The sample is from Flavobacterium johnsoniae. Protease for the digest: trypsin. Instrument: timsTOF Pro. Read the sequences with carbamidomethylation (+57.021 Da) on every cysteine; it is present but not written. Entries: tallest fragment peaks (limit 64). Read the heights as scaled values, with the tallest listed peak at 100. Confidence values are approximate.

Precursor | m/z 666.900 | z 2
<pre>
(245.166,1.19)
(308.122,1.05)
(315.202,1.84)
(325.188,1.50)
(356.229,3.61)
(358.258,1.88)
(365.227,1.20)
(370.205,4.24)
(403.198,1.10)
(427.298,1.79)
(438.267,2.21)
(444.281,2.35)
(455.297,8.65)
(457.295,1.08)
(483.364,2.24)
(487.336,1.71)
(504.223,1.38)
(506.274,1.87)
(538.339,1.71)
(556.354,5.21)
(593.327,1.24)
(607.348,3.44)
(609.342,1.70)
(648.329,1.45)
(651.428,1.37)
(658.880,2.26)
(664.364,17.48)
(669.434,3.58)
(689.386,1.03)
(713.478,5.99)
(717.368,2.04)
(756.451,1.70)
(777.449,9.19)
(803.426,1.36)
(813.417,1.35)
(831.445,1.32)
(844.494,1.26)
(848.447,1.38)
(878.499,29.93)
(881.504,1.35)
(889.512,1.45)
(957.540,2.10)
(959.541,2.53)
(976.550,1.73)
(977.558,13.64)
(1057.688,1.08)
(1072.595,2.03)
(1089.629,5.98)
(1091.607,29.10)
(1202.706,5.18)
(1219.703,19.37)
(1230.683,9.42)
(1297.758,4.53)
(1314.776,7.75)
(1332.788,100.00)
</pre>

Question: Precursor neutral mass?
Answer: First m/z − 1.00728, then × 2: 1331.785 Da.

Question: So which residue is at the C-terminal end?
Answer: K, that is, lysine.

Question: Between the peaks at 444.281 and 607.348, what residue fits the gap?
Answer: The separation is 163.067, consistent with tyrosine (Y) at residue mass 163.063.

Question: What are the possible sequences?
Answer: LKNVTLGYSLPK
Estimated confidence: 99%
Could also be: -

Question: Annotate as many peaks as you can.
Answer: 444.281 is y4+; 607.348 is y5+; 664.364 is y6+; 777.449 is y7+; 878.499 is y8+; 977.558 is y9+; 1091.607 is y10+; 1219.703 is y11+; 356.229 is b3+; 455.297 is b4+; 669.434 is b6+; 889.512 is b8+; 976.550 is b9+; 1089.629 is b10+; 438.267 is b4-NH3+; 538.339 is b5-H2O+; 1072.595 is b10-NH3+; 1332.788 is precursor+; 308.122 is int GYS

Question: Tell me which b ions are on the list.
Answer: b3, b4, b6, b8, b9 and b10.